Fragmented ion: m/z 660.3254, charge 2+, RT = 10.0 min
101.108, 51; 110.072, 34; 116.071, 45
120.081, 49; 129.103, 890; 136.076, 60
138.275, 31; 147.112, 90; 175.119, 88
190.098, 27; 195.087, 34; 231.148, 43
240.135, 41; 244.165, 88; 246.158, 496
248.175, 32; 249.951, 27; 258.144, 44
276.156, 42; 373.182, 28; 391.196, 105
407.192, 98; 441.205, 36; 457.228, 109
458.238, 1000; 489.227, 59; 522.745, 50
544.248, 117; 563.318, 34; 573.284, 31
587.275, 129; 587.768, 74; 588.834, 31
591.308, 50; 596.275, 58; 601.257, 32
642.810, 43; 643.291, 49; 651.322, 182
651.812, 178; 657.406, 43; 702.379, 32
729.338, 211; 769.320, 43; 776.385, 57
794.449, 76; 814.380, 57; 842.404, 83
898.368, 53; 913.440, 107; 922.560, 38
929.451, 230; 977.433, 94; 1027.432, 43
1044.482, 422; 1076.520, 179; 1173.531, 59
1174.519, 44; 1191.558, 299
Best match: KFDSIGQHMEK [high, 99%]
Theoretical neutral mass: 1318.6340 Da | Precursor mass error: +1.7 ppm | Bonds covered: 8 of 10 | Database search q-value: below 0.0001 | From protein: LarA-like N-terminal domain-containing protein (DEACI_0069, A0A8S0XB46) | Protein's organism: Acididesulfobacillus acetoxydans
Annotation:
y1-H2O: 129.103
b9: 1044.482
y10: 1191.558
y8: 929.451
y6: 729.338
precursor-H2O(2+): 651.322
precursor-NH3(2+): 651.812
b10(2+): 587.275
y4: 544.248
b8(2+): 457.228
b8: 913.440
b3: 391.196
y3: 407.192
y1: 147.112
y7: 842.404
y10-NH3(2+): 587.768
b10: 1173.531
y10(2+): 596.275
b7: 776.385
a1: 101.108
b5: 591.308
b9(2+): 522.745
imm. F: 120.081
y2-H2O: 258.144
y10-NH3: 1174.519
y9-NH3: 1027.432
y2: 276.156
imm. H: 110.072
a5: 563.318
a2: 248.175
b3-H2O: 373.182

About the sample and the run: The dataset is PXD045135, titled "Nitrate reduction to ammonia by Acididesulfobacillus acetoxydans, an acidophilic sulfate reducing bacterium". In terms of species, the sample is from Acididesulfobacillus acetoxydans. Sample details: strain: DSM 29876; material: cells; medium: anoxic basal medium with glycerol and yeast extract; time: mid-exponential phase; treatment: sulfate as electron acceptor (20 mM sulfate). Proteolysis: trypsin. How were the spectra acquired? On Orbitrap Exploris 480, using HCD.